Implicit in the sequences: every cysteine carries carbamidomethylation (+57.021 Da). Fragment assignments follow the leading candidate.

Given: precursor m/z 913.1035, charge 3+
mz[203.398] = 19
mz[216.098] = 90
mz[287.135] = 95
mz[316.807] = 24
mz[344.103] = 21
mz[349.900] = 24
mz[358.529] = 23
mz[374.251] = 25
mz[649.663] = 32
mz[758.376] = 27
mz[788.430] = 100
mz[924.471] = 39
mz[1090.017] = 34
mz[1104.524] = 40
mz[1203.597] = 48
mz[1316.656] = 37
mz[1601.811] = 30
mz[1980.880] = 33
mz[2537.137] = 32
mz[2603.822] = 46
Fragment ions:
374.251	y3
788.430	y7
1104.524	y10
1203.597	y11
924.471	y17 2+
216.098	b2
287.135	b3
1601.811	y15-H2O
Peptide candidates:
* SQASWGTGDDITTTLVNSDGEEVAKR - highly likely
Mods: none
Error: +1.8 ppm
Share of listed intensity explained: 57%
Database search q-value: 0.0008
Protein: Lamin-B2 (lmnb2, A0A1S3KKC7)
Organism: Salmo salar
Residues whose order the peaks leave open: S1-Q2, S4-D9, D10-L15, N17-D19, G20-V23, A24-R26

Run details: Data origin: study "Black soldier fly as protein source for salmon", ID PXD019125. Species sampled: Salmo salar. Experimental condition: material: skin mucus; time: 7 weeks of feeding. Digestion enzyme: trypsin. Acquired on Q Exactive with HCD.